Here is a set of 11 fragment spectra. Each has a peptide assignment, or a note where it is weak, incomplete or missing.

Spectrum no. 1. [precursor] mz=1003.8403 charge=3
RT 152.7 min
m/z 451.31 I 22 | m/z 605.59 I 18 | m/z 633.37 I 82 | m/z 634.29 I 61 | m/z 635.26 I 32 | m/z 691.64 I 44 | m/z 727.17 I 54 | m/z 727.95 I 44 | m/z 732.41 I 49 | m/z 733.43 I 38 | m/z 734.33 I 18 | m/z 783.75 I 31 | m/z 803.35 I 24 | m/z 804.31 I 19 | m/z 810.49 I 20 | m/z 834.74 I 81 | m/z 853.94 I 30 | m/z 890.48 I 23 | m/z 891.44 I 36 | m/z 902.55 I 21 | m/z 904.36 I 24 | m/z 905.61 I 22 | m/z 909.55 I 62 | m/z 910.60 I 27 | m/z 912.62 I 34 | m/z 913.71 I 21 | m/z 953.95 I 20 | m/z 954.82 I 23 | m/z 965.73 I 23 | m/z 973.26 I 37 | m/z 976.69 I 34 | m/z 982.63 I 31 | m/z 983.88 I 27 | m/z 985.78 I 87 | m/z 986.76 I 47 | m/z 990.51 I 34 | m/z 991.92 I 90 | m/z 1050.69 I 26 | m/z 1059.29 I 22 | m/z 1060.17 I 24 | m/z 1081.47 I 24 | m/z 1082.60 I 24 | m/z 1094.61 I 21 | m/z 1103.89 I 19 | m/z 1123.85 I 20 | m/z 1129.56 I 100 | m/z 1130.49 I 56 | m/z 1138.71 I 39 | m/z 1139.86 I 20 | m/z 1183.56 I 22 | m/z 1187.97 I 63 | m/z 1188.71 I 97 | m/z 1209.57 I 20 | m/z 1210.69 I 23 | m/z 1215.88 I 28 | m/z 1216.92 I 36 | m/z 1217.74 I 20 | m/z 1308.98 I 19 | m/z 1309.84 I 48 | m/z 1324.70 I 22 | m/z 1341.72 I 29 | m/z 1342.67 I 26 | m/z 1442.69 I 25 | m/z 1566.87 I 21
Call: no confident match

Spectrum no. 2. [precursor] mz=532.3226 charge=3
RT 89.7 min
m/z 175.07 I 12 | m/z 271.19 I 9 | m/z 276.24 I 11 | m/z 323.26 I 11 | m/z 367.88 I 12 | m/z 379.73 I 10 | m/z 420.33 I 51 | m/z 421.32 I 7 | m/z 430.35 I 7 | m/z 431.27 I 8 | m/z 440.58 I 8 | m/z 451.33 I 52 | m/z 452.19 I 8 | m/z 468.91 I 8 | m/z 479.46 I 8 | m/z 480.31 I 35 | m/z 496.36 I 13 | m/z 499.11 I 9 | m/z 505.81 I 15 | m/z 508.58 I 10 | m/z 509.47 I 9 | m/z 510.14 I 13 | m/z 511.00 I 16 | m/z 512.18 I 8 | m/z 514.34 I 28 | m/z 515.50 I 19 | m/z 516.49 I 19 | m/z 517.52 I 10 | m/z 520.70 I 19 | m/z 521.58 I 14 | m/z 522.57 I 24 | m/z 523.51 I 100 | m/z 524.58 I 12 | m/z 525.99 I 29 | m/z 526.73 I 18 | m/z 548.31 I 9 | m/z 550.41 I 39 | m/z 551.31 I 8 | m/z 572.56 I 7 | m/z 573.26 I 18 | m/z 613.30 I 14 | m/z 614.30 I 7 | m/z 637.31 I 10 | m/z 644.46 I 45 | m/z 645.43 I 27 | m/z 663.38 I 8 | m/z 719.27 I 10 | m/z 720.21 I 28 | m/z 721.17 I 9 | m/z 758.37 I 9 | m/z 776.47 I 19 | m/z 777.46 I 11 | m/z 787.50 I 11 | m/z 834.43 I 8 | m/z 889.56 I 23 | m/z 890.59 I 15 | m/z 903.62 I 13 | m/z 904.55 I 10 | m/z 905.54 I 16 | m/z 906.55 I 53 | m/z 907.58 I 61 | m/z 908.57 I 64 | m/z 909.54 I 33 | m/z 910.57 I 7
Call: no peptide assigned

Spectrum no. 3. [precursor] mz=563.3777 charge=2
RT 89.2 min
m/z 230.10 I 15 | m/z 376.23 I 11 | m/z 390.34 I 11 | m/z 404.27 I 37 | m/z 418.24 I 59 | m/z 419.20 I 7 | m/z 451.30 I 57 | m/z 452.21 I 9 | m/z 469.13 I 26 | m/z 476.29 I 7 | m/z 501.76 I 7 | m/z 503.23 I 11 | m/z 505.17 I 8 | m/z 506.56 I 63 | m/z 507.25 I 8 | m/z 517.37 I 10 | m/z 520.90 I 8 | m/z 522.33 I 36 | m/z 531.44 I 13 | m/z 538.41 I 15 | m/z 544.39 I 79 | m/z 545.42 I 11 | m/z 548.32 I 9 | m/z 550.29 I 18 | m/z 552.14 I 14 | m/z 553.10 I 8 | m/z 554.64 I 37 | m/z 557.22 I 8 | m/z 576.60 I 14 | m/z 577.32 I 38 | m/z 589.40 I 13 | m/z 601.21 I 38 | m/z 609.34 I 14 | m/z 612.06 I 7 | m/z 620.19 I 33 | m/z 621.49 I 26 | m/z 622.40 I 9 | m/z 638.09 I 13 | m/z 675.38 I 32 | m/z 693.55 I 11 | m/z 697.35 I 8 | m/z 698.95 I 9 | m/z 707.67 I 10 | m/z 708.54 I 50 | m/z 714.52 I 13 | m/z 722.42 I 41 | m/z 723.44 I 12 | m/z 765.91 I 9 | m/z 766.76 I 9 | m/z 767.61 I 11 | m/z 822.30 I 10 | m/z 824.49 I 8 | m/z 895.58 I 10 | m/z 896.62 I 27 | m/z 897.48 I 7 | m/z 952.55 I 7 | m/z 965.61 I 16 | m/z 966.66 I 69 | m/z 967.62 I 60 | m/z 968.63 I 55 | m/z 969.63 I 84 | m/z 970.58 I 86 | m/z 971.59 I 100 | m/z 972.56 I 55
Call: no peptide assigned

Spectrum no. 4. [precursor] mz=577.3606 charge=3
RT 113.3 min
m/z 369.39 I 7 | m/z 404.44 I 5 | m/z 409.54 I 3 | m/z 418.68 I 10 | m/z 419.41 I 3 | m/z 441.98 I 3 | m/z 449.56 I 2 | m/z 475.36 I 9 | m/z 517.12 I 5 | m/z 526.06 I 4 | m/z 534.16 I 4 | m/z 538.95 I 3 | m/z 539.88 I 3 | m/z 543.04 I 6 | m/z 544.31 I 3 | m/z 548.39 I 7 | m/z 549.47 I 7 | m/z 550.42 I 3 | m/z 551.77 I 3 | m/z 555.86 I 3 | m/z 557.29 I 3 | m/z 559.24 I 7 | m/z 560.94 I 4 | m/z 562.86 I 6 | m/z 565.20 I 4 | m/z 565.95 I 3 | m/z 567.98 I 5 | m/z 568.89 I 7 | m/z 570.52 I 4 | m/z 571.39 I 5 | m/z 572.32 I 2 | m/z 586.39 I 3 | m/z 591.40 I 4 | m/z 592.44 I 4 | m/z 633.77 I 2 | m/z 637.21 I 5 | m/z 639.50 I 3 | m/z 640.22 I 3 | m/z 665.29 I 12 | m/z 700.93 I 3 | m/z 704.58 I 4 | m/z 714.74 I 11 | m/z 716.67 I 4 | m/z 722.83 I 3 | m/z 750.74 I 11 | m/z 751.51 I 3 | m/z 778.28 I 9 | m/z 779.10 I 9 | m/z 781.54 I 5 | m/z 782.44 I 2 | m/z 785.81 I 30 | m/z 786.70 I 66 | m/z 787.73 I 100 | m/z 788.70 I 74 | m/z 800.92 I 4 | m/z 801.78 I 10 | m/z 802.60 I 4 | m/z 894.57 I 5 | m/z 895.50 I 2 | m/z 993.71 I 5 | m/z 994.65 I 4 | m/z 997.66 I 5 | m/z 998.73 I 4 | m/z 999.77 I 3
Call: (tmtpro)-K(tmtpro)VITMFVQR
Confidence in the match: fairly high, 90%
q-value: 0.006
Protein match: X-ray repair cross-complementing protein 5 (XRCC5, P13010)
Ion assignments:
418.68  b(2)^2+
475.36  b(3)^2+
549.47  y(4)
550.42  y(4) M+1
665.29  b(6)^2+
714.74  b(7)^2+
781.54  y(6)
782.44  y(6) M+1
894.57  y(7)
895.50  y(7) M+1
993.71  y(8)

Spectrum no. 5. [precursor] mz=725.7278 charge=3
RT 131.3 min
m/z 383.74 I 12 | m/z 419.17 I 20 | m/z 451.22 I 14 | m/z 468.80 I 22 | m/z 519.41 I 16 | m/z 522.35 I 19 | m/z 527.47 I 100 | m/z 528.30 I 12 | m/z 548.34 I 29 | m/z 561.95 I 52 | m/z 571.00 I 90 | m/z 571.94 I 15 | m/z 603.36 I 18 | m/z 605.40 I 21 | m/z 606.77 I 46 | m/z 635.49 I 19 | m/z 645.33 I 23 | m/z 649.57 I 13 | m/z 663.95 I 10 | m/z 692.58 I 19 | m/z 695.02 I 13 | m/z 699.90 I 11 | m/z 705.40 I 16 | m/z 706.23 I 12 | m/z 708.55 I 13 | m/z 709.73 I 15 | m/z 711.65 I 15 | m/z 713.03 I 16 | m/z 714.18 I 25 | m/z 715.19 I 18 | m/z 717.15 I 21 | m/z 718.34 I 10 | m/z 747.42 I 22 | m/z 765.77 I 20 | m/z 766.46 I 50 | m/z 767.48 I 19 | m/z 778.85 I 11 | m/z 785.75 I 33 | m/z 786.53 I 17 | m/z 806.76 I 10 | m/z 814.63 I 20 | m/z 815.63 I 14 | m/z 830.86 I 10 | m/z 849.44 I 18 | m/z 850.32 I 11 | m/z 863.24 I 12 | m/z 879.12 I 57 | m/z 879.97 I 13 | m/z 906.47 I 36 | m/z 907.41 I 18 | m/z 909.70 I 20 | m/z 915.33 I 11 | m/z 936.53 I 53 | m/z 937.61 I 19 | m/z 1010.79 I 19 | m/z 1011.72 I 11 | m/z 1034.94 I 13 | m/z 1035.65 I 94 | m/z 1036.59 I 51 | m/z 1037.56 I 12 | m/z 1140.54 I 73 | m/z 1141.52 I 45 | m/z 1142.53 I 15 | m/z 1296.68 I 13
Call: (tmtpro)-LNYAIFDEGHM(ox)LK(tmtpro)
Confidence in the match: low, 45%
Other candidates: (tmtpro)-NTDITWSELTSTAK(tmtpro), very low, 10%
Different peptides fit this precursor.
Ion assignments for the leading candidate:
451.22  y(1)
571.00  b(7)^2+
705.40  y(9)^2+
766.46  b(4)
767.48  b(4) M+1
863.24  b(12)^2+
1296.68  y(8)

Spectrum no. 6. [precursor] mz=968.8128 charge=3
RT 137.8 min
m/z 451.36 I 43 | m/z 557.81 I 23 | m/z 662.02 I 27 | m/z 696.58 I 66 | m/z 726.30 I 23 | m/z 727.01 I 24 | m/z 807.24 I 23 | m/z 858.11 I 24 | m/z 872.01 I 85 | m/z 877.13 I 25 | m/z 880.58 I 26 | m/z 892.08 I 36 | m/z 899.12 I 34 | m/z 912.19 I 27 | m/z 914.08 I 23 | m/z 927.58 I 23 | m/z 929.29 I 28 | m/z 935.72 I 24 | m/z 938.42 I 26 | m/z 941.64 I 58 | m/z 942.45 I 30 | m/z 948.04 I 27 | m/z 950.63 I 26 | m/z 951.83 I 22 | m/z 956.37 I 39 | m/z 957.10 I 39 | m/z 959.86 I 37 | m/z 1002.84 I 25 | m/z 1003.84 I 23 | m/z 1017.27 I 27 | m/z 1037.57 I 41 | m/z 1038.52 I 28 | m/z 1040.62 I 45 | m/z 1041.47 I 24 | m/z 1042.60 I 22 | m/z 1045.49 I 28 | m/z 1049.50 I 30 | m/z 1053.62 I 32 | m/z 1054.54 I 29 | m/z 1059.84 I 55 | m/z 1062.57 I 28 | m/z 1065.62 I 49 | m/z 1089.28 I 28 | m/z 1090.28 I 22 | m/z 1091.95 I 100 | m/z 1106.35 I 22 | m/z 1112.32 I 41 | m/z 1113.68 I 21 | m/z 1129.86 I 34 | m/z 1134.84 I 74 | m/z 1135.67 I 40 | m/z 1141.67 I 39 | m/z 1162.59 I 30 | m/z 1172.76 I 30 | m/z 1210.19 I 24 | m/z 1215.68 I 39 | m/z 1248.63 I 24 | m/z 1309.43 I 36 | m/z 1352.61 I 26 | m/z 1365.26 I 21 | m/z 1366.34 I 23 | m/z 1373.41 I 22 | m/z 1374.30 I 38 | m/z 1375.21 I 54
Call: not identified

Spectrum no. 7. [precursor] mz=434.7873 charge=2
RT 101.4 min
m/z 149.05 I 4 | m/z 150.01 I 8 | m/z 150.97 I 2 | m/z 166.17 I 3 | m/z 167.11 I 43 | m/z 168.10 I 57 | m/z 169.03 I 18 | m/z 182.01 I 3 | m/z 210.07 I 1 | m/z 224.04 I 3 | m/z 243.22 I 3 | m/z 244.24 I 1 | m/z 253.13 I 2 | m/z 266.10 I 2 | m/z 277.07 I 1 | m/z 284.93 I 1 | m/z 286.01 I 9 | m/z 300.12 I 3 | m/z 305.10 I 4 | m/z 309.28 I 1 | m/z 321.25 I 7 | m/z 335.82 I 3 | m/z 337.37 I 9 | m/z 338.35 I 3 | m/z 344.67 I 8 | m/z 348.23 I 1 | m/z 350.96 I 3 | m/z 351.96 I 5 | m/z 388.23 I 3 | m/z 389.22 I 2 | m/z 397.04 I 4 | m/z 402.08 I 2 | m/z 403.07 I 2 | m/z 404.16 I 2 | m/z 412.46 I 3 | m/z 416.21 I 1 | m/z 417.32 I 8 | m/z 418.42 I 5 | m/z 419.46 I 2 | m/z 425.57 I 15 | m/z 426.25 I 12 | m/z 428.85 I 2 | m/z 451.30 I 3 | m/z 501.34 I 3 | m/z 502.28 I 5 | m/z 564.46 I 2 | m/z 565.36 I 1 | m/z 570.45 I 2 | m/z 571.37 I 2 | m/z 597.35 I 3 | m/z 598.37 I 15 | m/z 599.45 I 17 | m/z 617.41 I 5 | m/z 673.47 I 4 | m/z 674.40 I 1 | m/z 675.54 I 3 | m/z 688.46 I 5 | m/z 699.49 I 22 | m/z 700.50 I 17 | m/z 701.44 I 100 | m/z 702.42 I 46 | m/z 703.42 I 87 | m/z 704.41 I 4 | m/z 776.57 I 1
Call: no peptide assigned

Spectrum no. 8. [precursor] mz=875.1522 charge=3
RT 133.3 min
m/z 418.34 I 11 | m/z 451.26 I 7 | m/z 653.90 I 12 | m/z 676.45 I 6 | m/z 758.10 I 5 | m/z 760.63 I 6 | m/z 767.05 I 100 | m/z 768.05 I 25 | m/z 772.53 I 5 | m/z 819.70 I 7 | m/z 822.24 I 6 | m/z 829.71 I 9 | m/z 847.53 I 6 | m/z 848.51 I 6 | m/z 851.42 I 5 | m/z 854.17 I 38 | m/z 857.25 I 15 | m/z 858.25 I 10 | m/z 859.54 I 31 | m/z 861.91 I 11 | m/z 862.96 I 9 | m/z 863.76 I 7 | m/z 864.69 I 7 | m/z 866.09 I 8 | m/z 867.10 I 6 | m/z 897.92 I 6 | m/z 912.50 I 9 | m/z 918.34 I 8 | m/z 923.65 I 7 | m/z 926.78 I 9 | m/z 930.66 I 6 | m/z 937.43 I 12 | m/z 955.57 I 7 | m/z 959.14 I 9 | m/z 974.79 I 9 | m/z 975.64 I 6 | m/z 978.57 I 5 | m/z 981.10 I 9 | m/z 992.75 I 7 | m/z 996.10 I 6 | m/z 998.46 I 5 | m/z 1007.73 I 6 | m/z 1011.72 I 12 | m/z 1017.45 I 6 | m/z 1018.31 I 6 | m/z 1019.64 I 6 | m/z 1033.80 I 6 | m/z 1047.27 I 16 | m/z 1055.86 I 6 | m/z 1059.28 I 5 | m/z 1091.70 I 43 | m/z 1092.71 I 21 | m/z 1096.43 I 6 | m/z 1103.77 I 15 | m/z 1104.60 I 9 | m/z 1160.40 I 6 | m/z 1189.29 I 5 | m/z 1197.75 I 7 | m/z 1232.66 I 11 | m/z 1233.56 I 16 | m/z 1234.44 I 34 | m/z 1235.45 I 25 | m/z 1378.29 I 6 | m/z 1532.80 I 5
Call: (tmtpro)-ILAGLGFDPEMQNRPTQK(tmtpro)
Confidence in the match: fairly high, 90%
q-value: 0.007
Protein match: ATP-binding cassette sub-family F member 1 (ABCF1, Q8NE71)
Ion assignments:
418.34  b(1)
451.26  y(1)
653.90  y(8)^2+
767.05  y(10)^2+
772.53  b(5)
829.71  b(6)
897.92  y(12)^2+
926.78  y(13)^2+
1011.72  y(15)^2+
1047.27  y(16)^2+
1091.70  b(8)
1092.71  b(8) M+1
1103.77  y(17)^2+
1532.80  y(10)

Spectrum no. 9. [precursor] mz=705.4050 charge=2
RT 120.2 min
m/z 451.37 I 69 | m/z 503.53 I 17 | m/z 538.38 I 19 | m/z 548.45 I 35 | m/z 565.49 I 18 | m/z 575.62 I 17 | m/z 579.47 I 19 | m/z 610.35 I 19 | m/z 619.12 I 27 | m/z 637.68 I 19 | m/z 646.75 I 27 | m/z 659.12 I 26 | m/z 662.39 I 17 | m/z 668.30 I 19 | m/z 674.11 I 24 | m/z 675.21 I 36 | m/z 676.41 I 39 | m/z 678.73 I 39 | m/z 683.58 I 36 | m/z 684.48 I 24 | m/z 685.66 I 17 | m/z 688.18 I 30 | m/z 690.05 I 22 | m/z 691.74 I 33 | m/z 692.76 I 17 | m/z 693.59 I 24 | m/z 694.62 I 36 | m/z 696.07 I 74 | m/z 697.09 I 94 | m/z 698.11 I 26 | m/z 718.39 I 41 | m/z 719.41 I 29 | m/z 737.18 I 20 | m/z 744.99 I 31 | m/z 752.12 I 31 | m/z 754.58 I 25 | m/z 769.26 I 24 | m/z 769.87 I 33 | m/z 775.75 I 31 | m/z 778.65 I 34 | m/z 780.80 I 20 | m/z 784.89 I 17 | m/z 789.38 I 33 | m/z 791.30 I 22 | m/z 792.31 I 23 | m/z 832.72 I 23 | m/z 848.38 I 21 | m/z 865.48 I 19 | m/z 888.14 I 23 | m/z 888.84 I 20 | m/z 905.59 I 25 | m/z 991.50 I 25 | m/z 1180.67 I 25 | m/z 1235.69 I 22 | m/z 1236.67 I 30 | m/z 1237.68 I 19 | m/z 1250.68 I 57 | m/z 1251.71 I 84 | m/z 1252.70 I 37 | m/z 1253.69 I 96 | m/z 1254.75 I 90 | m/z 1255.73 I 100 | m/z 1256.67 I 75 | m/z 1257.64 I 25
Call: (tmtpro)-NSLVFQLER
Confidence in the match: low, 55%
Ion assignments:
696.07  precursor-H2O^2+
718.39  b(4)
791.30  y(6)
865.48  b(5)
991.50  y(8)
1235.69  b(8)

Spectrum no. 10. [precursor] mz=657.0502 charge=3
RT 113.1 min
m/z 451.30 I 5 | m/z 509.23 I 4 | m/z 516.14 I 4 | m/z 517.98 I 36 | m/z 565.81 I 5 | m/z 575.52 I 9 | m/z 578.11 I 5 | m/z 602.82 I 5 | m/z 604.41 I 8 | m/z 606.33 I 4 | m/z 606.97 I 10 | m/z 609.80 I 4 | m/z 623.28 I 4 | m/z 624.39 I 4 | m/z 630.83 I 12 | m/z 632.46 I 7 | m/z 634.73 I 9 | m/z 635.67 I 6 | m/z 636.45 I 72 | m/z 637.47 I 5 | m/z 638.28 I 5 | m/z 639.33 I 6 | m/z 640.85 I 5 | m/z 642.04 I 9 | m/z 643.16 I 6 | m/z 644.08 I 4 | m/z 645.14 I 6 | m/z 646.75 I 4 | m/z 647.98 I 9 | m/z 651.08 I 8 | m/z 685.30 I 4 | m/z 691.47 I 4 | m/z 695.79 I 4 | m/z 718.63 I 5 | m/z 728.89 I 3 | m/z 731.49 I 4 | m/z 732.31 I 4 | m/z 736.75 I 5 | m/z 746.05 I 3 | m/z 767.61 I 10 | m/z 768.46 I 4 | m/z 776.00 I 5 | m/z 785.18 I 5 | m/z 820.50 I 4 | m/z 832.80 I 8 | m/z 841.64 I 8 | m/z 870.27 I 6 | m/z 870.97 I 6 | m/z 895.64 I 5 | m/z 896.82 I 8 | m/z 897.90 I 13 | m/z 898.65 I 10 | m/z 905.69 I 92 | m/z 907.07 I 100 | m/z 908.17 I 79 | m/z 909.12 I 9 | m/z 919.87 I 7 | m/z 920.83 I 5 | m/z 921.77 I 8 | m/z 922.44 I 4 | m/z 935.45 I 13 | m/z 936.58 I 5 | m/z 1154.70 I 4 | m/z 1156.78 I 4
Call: (tmtpro)-MAALEDK(tmtpro)NSLLR
Confidence in the match: fairly high, 95%
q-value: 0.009
Protein match: Liprin-alpha-1 (PPFIA1, Q13136)
Ion assignments:
517.98  y(6)^2+
575.52  y(7)^2+
630.83  y(8)-H2O^2+
651.08  precursor-H2O^3+
691.47  b(4)
767.61  y(11)^2+
820.50  b(5)
897.90  b(11)^2+
935.45  b(6)
936.58  b(6) M+1

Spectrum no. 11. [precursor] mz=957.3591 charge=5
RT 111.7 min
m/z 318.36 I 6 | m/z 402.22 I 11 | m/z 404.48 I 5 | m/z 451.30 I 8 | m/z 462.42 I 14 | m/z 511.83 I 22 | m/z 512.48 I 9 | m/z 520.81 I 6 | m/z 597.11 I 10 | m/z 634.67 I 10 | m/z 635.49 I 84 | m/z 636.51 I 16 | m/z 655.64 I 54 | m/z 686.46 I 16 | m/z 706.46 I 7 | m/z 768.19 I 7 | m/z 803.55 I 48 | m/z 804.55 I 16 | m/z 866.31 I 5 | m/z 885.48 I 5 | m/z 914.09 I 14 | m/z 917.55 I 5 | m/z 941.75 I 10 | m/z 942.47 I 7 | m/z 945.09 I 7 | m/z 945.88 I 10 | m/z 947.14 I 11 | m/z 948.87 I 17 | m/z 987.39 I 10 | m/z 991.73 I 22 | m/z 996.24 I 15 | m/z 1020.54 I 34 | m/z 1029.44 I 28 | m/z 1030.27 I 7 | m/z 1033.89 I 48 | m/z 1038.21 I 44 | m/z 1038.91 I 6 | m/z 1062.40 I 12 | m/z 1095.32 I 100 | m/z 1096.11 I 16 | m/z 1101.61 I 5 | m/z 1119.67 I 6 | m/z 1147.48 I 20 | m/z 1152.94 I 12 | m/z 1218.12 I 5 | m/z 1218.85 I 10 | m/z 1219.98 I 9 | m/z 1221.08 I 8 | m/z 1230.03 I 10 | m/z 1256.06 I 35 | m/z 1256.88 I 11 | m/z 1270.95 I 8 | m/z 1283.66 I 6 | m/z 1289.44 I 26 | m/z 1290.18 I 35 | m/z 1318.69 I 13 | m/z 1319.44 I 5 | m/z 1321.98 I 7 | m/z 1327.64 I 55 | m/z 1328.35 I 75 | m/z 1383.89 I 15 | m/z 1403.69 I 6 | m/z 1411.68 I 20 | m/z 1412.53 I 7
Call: (tmtpro)-VPANPASVSTVPSK(tmtpro)LPTSSK(tmtpro)PPGAVPSNALTNPAPSK(tmtpro)
Confidence in the match: high, 98%
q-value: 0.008
Protein match: Mitochondrial antiviral-signaling protein (MAVS, Q7Z434)
Ion assignments:
318.36  y(3)^2+
402.22  y(5)^2+
404.48  b(1)
451.30  y(1)
635.49  y(3)
636.51  y(3) M+1
686.46  b(4)
706.46  y(4)
803.55  y(5)
804.55  y(5) M+1
917.55  y(6)
1029.44  b(15)^2+
1062.40  b(24)^3+
1095.32  b(25)^3+
1152.94  y(26)^3+
1256.06  b(30)^3+
1327.64  b(11) or b(32)^3+
1383.89  b(34)^3+
1403.69  y(11)

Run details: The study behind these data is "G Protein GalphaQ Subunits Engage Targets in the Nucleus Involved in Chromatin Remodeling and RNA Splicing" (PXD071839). organism=Homo sapiens. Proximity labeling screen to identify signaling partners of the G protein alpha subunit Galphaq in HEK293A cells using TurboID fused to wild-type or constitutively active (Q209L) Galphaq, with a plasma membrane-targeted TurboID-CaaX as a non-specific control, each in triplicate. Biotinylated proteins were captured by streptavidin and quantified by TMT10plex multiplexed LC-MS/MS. The sample: strain: HEK293A; material: cells; extract: streptavidin pulldown of biotinylated proteins; multiplexed conditions: Galphaq(Q209L)-TurboID, Galphaq(wild type)-TurboID, TurboID-CaaX control. Proteolytic enzyme: trypsin. How were the spectra acquired? On Orbitrap Fusion, using CID. Fragments were measured at unit resolution, so match them within 0.5 m/z.